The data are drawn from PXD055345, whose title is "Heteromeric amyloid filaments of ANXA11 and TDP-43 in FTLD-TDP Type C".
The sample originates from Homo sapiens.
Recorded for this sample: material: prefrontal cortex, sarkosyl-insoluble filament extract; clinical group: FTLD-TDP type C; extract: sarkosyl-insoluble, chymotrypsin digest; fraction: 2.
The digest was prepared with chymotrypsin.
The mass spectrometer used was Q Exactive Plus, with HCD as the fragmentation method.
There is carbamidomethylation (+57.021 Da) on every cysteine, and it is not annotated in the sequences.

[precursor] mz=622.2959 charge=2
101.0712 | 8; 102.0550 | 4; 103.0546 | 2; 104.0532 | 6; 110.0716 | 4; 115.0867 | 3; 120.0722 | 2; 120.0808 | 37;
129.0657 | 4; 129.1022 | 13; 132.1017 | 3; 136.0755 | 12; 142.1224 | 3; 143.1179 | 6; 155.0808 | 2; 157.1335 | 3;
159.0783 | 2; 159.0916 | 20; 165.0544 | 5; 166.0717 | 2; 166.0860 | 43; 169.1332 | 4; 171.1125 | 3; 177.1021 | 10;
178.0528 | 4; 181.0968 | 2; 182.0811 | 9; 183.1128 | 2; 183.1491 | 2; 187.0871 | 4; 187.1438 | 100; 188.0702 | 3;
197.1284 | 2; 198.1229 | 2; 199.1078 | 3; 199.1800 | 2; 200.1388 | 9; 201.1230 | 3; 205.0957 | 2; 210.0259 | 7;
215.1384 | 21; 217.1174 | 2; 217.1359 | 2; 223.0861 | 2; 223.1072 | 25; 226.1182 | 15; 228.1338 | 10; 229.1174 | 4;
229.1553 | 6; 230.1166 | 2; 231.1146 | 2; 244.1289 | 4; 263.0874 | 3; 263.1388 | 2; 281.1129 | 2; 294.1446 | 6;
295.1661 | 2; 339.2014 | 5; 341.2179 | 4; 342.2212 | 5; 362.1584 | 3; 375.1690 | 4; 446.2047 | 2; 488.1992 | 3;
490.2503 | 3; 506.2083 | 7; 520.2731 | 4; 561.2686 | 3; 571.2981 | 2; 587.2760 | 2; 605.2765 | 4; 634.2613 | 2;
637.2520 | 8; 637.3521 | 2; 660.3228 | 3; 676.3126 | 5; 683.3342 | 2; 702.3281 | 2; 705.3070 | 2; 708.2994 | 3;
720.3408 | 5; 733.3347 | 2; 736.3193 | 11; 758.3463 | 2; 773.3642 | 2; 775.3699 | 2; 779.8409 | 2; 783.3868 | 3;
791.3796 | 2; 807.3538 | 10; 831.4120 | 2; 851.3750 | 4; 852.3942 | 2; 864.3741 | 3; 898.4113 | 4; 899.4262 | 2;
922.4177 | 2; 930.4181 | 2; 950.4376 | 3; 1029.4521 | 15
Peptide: TIMDKMMVAGF
Probability: 99%
Mods: none; Theoretical neutral mass: 1242.5811 Da; Error: -3.1 ppm; Neutral mass: 1242.577 Da; Termini: one end was not made by the enzyme; Order not shown by the fragments: T1-I2, K5-M6
Matched peaks: 166.0860 y1; 223.1072 y2; 294.1446 y3; 783.3868 y7; 898.4113 y8; 1029.4521 y9; 215.1384 b2; 720.3408 b6; 851.3750 b7; 205.0957 y2-H2O; 197.1284 b2-H2O; 702.3281 b6-H2O; 187.1438 a2; 101.0712 internal-AG-CO; 129.0657 internal-AG; 143.1179 internal-VA-CO; 171.1125 internal-VA; 228.1338 internal-VAG; 231.1146 internal-MV; 244.1289 internal-DK; 263.0874 internal-MM; 362.1584 internal-MMV; 375.1690 internal-MDK; 490.2503 internal-KMMV; 506.2083 internal-MDKM; 104.0532 Imm-M; 120.0808 Imm-F